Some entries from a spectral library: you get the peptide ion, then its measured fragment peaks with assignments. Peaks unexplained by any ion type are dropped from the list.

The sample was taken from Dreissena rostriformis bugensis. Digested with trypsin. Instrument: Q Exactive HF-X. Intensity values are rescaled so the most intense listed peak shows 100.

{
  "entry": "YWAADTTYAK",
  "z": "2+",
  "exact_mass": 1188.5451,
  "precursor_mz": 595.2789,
  "masses": [129.102,130.086,136.076,147.113,159.092,200.139,322.155,350.150,381.215,583.308,769.369,840.407],
  "heights": [100,15,83,34,23,15,64,27,21,13,23,73],
  "ion": ["y1-H2O","y1-NH3","immonium Y","y1","immonium W","y2-H2O","a2","b2","y3","y5","y7","y8"]
}
Chance of being right: 99%

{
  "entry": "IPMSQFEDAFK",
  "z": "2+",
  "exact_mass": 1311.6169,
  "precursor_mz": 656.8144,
  "masses": [101.071,104.053,120.081,129.102,130.087,147.113,183.149,201.106,211.145,216.099,229.100,294.181,316.131,365.218,392.146,444.191,463.181,480.245,591.263,600.270,609.287,720.303,756.356,867.393,884.415,954.428,971.446,1102.480,1199.542],
  "heights": [9,14,41,37,18,39,28,76,30,13,35,22,14,27,7,10,6,19,16,49,15,8,32,10,12,5,100,56,24],
  "ion": ["immonium Q","immonium M","immonium F","y1-H2O","y1-NH3","y1","a2","int. PM-CO","b2","int. SQ","int. PM","y2","int. PMS","y3","int. FED","int. PMSQ","int. FEDA","y4","y10-H2O 2+","y10 2+","y5","int. PMSQFE","y6","y7-NH3","y7","y8-NH3","y8","y9","y10"]
}
Chance of being right: 99%

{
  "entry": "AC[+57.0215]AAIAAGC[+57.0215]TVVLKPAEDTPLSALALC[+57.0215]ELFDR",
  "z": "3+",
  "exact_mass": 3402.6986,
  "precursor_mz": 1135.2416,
  "masses": [120.081,175.119,232.075,303.112,374.149,376.188,410.278,437.214,487.229,505.229,604.299,839.377,952.456,1023.489,1073.545,1074.049,1388.203,1423.732,1504.767,1605.803,2017.991],
  "heights": [38,37,45,100,100,62,25,18,23,74,31,45,26,41,19,34,19,19,38,17,24],
  "ion": ["immonium F","y1","b2","b3","b4","int. LFD","int. LKPA","y3","b5","int. ELFD","y10 2+","y6","y7","y8","y19 2+","y19 2+ iso1","y25 2+","y26 2+","y13","y14","y18"]
}
Chance of being right: 99%

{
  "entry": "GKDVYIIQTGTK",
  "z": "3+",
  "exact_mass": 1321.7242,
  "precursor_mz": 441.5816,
  "masses": [101.071,116.071,129.102,130.087,136.076,147.113,186.124,230.149,248.159,301.151,305.183,372.224,378.166,400.219,406.230,516.281,517.264,534.288,563.282,630.342,647.373,676.374],
  "heights": [8,8,100,15,43,30,10,9,7,13,14,8,11,12,32,15,34,21,19,6,30,15],
  "ion": ["immonium Q","y2-NH3 2+","y1-H2O","y1-NH3","immonium Y","y1","b2","y2-H2O","y2","b3","y3","a4","int. DVY","b4","y4","y5-H2O","y5-NH3","y5","b5","y6-NH3","y6","b6"]
}
Chance of being right: 99%